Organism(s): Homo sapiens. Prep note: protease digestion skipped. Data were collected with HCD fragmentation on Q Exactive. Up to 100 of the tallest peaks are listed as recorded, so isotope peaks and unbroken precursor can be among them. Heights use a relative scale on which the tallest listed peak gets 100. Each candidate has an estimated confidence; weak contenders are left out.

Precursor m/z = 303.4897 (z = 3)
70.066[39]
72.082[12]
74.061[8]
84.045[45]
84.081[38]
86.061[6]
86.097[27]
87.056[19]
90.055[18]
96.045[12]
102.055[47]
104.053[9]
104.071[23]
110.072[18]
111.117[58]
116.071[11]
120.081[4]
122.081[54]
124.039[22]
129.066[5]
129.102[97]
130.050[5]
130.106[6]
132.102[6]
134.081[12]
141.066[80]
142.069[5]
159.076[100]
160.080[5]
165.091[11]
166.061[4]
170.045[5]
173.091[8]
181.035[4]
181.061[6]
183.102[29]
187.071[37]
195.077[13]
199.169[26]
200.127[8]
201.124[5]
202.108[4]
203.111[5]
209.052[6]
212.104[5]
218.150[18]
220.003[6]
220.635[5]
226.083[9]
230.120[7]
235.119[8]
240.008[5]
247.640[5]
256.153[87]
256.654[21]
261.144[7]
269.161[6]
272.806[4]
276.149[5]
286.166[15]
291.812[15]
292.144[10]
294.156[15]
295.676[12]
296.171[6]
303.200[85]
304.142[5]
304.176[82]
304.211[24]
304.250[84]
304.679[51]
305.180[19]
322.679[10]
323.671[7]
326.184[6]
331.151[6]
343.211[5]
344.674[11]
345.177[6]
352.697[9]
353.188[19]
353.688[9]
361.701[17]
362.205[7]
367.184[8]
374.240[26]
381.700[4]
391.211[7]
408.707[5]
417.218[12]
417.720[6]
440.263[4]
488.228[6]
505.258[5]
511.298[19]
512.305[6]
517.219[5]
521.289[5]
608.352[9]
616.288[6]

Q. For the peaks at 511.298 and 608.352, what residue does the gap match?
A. The interval measures 97.054 and matches proline (P), residue mass 97.053.

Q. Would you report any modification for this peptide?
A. Nope.

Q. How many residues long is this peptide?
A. A total of 9 residues.

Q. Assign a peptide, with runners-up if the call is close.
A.
  GENPHGVKA | near certain, 99%

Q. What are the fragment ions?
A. 90.055: y1 | 218.150: y2 | 374.240: y4 | 511.298: y5 | 256.153: y5²⁺ | 608.352: y6 | 361.701: y7²⁺ | 187.071: b2 | 201.124: y2-NH3 | 247.640: y5-NH3²⁺ | 353.188: y7-NH3²⁺ | 417.218: y8-H2O²⁺ | 517.219: b5-H2O | 159.076: a2 | 294.156: internal HGV | 391.211: internal PHGV | 70.066: P immonium | 72.082: V immonium | 84.045: E-H2O immonium | 84.081: K-NH3 immonium | 87.056: N immonium | 102.055: E immonium | 110.072: H immonium | 160.080: a2 isotope | 256.654: y5²⁺ isotope | 353.688: y7-NH3²⁺ isotope | 362.205: y7²⁺ isotope | 417.720: y8-H2O²⁺ isotope | 512.305: y5 isotope

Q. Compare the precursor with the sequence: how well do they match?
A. m/z calculated: 303.4910. Resulting error: -4.3 ppm.

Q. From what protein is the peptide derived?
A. Prolyl 3-hydroxylase 2 (P3H2, Q8IVL5), residues 648 to 656.

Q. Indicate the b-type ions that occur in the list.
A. b2.